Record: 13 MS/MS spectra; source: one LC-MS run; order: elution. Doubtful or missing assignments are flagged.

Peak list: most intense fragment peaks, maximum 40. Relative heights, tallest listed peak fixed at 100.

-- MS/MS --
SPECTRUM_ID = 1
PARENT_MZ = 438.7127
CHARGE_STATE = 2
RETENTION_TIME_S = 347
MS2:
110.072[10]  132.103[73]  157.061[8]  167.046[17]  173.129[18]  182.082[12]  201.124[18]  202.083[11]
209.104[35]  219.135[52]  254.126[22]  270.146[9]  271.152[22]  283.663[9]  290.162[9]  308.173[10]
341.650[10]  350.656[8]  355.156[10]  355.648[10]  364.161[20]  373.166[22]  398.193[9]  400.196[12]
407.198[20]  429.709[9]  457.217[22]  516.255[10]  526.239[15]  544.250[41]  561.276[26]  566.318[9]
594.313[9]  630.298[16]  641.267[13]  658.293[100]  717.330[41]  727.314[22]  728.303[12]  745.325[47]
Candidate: NREGSNSL
Confidence: 95%
Also possible: -
Peak annotations: 132.103 is y1 | 219.135 is y2 | 271.152 is b2 | 400.196 is b3 | 457.217 is b4 | 544.250 is b5 | 658.293 is b6 | 745.325 is b7 | 373.166 is b7^2+ | 201.124 is y2-H2O | 254.126 is b2-NH3 | 526.239 is b5-H2O | 641.267 is b6-NH3 | 727.314 is b7-H2O | 728.303 is b7-NH3 | 364.161 is b7-H2O^2+ | 516.255 is a5 | 630.298 is a6 | 717.330 is a7 | 429.709 is parent-H2O^2+ | 202.083 is internal SN

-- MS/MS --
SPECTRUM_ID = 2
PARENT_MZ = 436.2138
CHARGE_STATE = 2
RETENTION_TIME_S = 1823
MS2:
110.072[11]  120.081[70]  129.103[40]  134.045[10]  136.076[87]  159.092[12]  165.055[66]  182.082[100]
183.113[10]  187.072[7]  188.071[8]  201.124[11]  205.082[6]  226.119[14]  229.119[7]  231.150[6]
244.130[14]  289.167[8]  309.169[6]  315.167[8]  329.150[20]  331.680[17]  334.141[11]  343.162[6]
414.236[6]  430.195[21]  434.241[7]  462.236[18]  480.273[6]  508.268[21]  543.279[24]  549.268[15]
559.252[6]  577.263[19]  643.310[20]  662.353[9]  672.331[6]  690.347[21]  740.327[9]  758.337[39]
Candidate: LDKGEFY
Confidence: 85%
Also possible: -
Peak annotations: 182.082 is y1 | 329.150 is y2 | 643.310 is y5 | 758.337 is y6 | 229.119 is b2 | 414.236 is b4 | 543.279 is b5 | 690.347 is b6 | 740.327 is y6-H2O | 672.331 is b6-H2O | 201.124 is a2 | 662.353 is a6 | 187.072 is internal GE | 244.130 is internal DK | 315.167 is internal KGE | 334.141 is internal GEF | 430.195 is internal DKGE | 462.236 is internal KGEF | 120.081 is immonium F | 136.076 is immonium Y

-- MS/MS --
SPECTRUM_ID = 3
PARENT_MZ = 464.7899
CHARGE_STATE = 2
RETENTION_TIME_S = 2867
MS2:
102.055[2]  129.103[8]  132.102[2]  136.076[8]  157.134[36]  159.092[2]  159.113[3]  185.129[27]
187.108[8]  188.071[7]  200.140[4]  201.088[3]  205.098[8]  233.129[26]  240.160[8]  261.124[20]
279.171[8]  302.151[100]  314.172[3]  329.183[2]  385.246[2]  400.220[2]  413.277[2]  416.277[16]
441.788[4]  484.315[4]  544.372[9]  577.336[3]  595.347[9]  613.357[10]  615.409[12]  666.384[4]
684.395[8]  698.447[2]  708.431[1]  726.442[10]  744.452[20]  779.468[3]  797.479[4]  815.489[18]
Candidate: none found

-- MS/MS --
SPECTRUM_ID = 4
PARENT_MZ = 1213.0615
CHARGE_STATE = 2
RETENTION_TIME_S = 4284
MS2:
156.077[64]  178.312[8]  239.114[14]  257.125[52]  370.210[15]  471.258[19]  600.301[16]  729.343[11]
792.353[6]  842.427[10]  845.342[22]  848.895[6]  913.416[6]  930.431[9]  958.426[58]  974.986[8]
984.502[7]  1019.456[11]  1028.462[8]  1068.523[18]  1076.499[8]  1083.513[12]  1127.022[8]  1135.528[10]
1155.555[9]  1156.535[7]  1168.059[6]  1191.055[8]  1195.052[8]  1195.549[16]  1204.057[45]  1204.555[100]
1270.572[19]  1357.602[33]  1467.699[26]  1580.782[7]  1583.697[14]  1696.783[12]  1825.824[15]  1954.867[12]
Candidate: unknown

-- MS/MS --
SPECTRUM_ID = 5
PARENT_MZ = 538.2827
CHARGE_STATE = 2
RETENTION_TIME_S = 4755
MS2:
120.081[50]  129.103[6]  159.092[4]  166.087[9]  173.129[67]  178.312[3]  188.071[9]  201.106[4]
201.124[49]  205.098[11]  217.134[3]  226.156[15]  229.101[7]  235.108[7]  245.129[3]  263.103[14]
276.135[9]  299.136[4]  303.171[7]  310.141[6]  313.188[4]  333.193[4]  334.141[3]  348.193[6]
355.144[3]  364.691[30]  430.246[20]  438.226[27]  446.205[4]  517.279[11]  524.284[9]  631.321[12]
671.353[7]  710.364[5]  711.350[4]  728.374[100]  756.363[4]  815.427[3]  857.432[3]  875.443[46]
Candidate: SLFPNSPKW
Confidence: 99%
Also possible: -
Peak annotations: 205.098 is y1 | 333.193 is y2 | 430.246 is y3 | 517.279 is y4 | 631.321 is y5 | 728.374 is y6 | 364.691 is y6^2+ | 875.443 is y7 | 438.226 is y7^2+ | 201.124 is b2 | 348.193 is b3 | 710.364 is y6-H2O | 711.350 is y6-NH3 | 857.432 is y7-H2O | 173.129 is a2 | 217.134 is internal FP-CO | 226.156 is internal PK | 245.129 is internal FP | 299.136 is internal PNS | 313.188 is internal SPK | 446.205 is internal FPNS | 524.284 is internal PNSPK | 120.081 is immonium F | 159.092 is immonium W

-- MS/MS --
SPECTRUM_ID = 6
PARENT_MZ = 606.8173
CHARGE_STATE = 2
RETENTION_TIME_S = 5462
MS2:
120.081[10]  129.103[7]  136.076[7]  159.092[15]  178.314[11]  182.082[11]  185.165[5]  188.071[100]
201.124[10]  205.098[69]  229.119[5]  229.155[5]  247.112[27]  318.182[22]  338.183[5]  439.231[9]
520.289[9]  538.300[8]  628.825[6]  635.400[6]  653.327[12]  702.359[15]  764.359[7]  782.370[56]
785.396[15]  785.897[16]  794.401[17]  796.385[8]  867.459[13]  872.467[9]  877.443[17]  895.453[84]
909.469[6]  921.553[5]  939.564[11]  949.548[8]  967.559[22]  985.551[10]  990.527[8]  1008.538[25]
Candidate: VTHTVDELLW
Confidence: 99%
Also possible: -
Peak annotations: 205.098 is y1 | 318.182 is y2 | 201.124 is b2 | 338.183 is b3 | 439.231 is b4 | 538.300 is b5 | 653.327 is b6 | 782.370 is b7 | 895.453 is b8 | 1008.538 is b9 | 520.289 is b5-H2O | 764.359 is b7-H2O | 877.443 is b8-H2O | 990.527 is b9-H2O | 867.459 is a8 | 159.092 is immonium W

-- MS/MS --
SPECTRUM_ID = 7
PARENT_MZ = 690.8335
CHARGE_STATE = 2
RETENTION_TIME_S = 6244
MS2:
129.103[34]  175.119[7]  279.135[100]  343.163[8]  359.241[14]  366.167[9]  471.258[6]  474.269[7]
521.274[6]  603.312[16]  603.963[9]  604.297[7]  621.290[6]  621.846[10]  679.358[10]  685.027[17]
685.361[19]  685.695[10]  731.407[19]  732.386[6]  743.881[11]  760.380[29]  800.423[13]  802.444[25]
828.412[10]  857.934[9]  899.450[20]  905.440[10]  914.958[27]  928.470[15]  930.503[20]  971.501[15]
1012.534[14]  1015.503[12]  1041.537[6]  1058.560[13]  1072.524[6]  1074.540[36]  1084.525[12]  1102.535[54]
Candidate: no reliable match

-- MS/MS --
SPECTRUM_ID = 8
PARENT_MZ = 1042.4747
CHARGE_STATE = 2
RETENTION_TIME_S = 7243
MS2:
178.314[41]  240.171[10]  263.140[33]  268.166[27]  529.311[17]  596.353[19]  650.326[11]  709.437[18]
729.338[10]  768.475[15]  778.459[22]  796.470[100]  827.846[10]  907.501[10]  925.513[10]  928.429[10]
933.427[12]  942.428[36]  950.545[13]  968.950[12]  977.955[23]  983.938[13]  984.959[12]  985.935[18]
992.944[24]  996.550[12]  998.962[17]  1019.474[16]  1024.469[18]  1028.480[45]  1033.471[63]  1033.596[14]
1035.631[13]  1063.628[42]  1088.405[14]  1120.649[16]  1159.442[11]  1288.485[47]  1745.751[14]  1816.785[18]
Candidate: no peptide assigned

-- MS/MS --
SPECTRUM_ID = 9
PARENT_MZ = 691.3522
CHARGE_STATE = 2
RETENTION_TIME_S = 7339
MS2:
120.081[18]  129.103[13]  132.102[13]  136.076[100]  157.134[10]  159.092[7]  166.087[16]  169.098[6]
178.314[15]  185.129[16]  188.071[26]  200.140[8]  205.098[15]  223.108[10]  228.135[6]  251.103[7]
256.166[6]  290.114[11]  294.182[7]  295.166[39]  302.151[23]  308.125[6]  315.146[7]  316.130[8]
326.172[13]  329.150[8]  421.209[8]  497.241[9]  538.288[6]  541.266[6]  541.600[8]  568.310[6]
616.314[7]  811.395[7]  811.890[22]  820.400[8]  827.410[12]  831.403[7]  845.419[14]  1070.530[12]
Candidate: unassigned

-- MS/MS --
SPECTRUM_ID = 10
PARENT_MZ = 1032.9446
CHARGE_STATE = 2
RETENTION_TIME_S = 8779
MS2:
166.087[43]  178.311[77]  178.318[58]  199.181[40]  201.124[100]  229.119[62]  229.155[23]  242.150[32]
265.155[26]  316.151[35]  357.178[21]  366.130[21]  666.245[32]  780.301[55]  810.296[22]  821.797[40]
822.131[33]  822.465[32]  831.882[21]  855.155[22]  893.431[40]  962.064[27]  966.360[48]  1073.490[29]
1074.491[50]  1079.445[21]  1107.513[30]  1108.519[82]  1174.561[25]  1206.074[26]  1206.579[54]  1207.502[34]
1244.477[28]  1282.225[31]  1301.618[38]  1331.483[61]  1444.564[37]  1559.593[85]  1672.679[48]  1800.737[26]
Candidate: DISYDPHDWDAEDLQVF
Confidence: 99%
Also possible: -
Peak annotations: 166.087 is y1 | 265.155 is y2 | 229.119 is b2 | 316.151 is b3 | 1244.477 is b10 | 1444.564 is b12 | 1559.593 is b13 | 780.301 is b13^2+ | 1672.679 is b14 | 1800.737 is b15 | 201.124 is a2 | 357.178 is internal DLQ | 366.130 is internal SYD

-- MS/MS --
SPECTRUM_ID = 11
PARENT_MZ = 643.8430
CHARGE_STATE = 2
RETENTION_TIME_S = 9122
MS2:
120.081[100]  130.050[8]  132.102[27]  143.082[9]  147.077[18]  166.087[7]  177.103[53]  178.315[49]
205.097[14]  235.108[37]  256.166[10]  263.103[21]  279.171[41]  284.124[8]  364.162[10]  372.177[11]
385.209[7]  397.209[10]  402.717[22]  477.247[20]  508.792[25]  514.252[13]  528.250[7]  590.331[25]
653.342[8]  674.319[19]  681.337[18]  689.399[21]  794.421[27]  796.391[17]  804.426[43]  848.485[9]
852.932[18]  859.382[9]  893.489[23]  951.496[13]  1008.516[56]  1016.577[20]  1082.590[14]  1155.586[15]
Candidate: GFPEHLLVDFL
Confidence: 98%
Also possible: -
Peak annotations: 132.102 is y1 | 279.171 is y2 | 1082.590 is y9 | 205.097 is b2 | 681.337 is b6 | 794.421 is b7 | 893.489 is b8 | 1008.516 is b9 | 1155.586 is b10 | 177.103 is a2 | 653.342 is a6 | 235.108 is internal DF-CO | 263.103 is internal DF | 364.162 is internal PEH | 477.247 is internal PEHL | 590.331 is internal PEHLL | 689.399 is internal PEHLLV | 120.081 is immonium F

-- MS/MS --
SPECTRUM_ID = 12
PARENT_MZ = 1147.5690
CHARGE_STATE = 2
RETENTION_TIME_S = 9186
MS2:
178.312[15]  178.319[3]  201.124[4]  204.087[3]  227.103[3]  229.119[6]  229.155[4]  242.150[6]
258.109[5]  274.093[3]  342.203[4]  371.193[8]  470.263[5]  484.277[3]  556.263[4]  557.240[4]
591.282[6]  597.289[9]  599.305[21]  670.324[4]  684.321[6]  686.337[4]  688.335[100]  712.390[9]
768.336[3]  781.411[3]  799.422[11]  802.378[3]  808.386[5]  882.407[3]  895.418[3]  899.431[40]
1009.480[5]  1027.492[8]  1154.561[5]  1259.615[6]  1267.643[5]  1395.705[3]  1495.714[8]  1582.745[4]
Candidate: DILQEISPEEIQPNPPSSGML
Confidence: 99%
Also possible: -
Peak annotations: 591.282 is y6 | 688.335 is y7 | 802.378 is y8 | 899.431 is y9 | 1027.492 is y10 | 1495.714 is y14 | 1582.745 is y15 | 229.119 is b2 | 342.203 is b3 | 470.263 is b4 | 599.305 is b5 | 712.390 is b6 | 799.422 is b7 | 1154.561 is b10 | 1267.643 is b11 | 1395.705 is b12 | 670.324 is y7-H2O | 882.407 is y9-NH3 | 1009.480 is y10-H2O | 781.411 is b7-H2O | 201.124 is a2 | 227.103 is internal PE | 242.150 is internal LQ | 258.109 is internal QE | 371.193 is internal LQE | 484.277 is internal ILQE | 557.240 is internal PPSSGM | 597.289 is internal PEEIQ

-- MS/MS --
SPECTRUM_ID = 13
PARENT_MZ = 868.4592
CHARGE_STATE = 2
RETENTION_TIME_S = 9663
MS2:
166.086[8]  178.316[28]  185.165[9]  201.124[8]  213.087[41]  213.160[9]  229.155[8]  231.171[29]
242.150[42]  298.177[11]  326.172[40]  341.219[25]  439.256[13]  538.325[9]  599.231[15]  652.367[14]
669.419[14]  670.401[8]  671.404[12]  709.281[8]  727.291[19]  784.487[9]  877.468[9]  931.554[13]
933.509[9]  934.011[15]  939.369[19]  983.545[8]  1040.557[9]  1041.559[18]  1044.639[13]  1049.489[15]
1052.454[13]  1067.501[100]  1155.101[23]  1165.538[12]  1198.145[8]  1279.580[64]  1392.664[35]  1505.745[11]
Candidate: LQVPDVDGDGAPDLLVL
Confidence: 90%
Also possible: -
Peak annotations: 231.171 is y2 | 669.419 is y6 | 242.150 is b2 | 341.219 is b3 | 652.367 is b6 | 1067.501 is b11 | 1279.580 is b13 | 1392.664 is b14 | 1505.745 is b15 | 213.160 is y2-H2O | 1049.489 is b11-H2O | 213.087 is internal PD | 326.172 is internal PDL | 439.256 is internal PDLL | 538.325 is internal PDLLV | 599.231 is internal PDVDGD

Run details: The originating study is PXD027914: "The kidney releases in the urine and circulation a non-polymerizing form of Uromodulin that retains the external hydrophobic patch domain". Taxon: Homo sapiens. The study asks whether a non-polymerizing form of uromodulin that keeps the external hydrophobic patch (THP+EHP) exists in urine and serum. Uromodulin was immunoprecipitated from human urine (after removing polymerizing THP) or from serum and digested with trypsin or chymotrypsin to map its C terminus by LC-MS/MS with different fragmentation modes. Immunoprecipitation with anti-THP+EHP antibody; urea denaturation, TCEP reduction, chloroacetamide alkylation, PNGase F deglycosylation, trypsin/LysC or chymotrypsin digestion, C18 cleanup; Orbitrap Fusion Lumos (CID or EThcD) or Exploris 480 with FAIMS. Experimental condition: method: Orbitrap Fusion Lumos, chymotrypsin digest, EThcD. Cleavage enzyme: chymotrypsin. Ions fragmented via HCD.